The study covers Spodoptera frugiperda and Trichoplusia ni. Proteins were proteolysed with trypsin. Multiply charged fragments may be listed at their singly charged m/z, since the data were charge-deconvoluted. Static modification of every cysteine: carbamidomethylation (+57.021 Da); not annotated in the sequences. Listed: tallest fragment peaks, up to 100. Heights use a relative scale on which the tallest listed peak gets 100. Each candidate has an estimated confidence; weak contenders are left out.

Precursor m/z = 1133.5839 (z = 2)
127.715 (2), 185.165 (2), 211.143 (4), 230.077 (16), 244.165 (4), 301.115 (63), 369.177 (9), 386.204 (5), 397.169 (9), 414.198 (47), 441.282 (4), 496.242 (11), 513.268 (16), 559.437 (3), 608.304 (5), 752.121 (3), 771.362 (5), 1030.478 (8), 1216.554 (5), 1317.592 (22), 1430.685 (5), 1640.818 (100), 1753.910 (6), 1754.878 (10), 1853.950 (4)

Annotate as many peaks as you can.
244.165 -> y2; 608.304 -> y5; 771.362 -> y6; 1030.478 -> y9; 1216.554 -> y11; 1317.592 -> y12; 1430.685 -> y13; 1640.818 -> y15; 1753.910 -> y16; 230.077 -> b2; 301.115 -> b3; 414.198 -> b4; 513.268 -> b5; 397.169 -> b4-NH3; 496.242 -> b5-NH3; 386.204 -> a4; 211.143 -> int LP

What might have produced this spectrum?
DNALVLPILTADSTAYSYNPK (prob. 99%)

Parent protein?
Dolichyl-diphosphooligosaccharide--protein glycosyltransferase 48 kDa subunit (LOC113504454, A0A7E5WQV8, Trichoplusia ni), residues 182 to 202.

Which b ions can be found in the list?
b2, b3, b4 and b5.

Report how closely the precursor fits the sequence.
Using the theoretical m/z of 1133.5837, one obtains an error of +0.2 ppm.

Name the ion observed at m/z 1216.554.
The peak at m/z 1216.554 is the ion y11, which here means the last 11 residues (ADSTAYSYNPK), charge 1+.